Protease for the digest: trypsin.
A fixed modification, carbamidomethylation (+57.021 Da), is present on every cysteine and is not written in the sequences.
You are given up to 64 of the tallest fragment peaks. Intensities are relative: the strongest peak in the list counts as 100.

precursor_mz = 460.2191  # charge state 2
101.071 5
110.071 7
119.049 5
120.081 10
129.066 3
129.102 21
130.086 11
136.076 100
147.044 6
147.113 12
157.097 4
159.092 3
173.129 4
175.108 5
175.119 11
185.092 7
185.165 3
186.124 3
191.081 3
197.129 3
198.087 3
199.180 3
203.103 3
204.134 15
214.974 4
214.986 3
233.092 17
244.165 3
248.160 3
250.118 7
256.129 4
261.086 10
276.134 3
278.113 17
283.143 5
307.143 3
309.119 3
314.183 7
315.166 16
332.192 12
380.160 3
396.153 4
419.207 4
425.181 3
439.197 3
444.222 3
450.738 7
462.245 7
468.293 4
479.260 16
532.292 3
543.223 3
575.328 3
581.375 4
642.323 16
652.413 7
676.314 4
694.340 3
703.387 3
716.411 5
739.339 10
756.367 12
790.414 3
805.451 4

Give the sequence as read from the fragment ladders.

Precursor record: m/z 460.2191 | charge 2+ | neutral mass 918.424 Da.

The y ions, taken from the C-terminus, build up from water plus a proton (19.018):
y1 147.113: +128.095 = K
y2 204.134: +57.021 = G
y3 332.192: +128.058 = Q
y4 479.260: +147.068 = F
y5 642.323: +163.063 = Y
y6 756.367: +114.044 = N
Whole peptide (MH+) minus the last y ion: 163.06 = Y

The peptide that matches is YNYFQGK, with a calculated mass of 918.424 Da.

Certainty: confident
Fragment ions: 136.076 immonium Y | 129.102 y1-H2O | 278.113 b2 | 479.260 y4 | 642.323 y5 | 315.166 y3-NH3 | 204.134 y2 | 147.113 y1 | 756.367 y6 | 332.192 y3 | 130.086 y1-NH3 | 739.339 y6-NH3 | 120.081 immonium F | 261.086 b2-NH3 | 314.183 y3-H2O | 250.118 a2 | 101.071 immonium Q | 276.134 int. FQ | 425.181 int. NYF | 186.124 y2-H2O | 439.197 int. YFQ